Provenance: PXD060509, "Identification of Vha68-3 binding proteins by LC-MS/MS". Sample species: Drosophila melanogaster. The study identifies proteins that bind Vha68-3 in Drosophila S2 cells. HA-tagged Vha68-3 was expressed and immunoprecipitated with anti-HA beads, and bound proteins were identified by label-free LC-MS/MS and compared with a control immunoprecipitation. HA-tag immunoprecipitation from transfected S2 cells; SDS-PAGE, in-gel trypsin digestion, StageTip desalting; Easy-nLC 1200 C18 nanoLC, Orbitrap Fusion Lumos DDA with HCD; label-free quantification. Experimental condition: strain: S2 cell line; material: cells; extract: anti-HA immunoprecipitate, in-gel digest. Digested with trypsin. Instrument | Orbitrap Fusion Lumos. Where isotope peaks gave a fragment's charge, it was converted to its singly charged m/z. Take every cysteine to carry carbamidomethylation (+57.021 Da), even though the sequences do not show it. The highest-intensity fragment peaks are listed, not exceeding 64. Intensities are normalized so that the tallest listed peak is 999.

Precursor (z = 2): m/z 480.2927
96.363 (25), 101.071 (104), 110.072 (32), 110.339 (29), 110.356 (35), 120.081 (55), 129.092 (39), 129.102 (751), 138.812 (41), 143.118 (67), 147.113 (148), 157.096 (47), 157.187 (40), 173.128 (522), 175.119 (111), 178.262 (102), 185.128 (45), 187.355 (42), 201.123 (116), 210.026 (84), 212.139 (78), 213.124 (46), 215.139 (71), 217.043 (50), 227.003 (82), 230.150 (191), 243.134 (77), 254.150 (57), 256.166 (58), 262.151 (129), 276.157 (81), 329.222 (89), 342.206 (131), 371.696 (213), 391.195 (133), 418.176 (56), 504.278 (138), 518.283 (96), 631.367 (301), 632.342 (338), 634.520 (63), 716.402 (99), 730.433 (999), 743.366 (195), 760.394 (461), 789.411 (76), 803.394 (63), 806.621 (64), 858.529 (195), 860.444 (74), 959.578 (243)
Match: TKVLELEK
Conf.: 99%
Modified residues: none; Chemical formula: C43H78N10O14; Theoretical neutral mass: 958.5699 Da; Precursor mass error: +1.0 ppm; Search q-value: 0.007; Source protein: Myosin heavy chain, non-muscle (zip, Q99323); Neutral mass: 958.571 Da
Peak identities: 129.10 -> y1-H2O, 147.11 -> y1, 212.14 -> b2-H2O, 213.12 -> b2-NH3, 230.15 -> b2, 276.16 -> y2, 329.22 -> b3, 518.28 -> y4, 631.37 -> y5, 730.43 -> y6, 858.53 -> y7, 959.58 -> precursor